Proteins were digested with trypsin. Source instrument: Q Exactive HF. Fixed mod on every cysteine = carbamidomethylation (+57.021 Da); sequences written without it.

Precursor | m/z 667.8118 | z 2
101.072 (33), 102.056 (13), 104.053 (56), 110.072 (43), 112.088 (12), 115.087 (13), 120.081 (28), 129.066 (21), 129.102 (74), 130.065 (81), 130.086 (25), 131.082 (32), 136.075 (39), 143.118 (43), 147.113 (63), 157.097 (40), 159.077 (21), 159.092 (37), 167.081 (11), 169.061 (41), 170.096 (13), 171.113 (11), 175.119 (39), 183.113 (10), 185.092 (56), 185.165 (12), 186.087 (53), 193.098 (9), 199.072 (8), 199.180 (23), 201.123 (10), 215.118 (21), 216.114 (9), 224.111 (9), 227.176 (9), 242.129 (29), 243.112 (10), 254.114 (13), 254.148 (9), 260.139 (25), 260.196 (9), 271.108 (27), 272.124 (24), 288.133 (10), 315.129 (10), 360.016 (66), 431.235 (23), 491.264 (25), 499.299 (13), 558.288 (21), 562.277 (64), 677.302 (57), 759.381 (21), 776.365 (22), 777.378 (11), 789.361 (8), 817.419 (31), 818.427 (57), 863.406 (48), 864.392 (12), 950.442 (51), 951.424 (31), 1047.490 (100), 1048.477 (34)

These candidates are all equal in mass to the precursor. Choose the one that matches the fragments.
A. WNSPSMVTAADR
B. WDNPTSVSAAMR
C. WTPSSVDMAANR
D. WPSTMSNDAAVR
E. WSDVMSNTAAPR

C, that is, WTPSSVDMAANR.

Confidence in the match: confident, 99%
Peak labels:
| m/z | ion |
|---|---|
| 175.119 | y(1)+ |
| 431.235 | y(4)+ |
| 562.277 | y(5)+ |
| 677.302 | y(6)+ |
| 776.365 | y(7)+ |
| 863.406 | y(8)+ |
| 950.442 | y(9)+ |
| 1047.490 | y(10)+ |
| 288.133 | b(2)+ |
| 260.139 | a(2)+ |
| 254.114 | PSS-H2O internal |
| 272.124 | PSS internal |
| 104.053 | imm M |
| 112.088 | imm R-NH3 |
| 159.092 | imm W |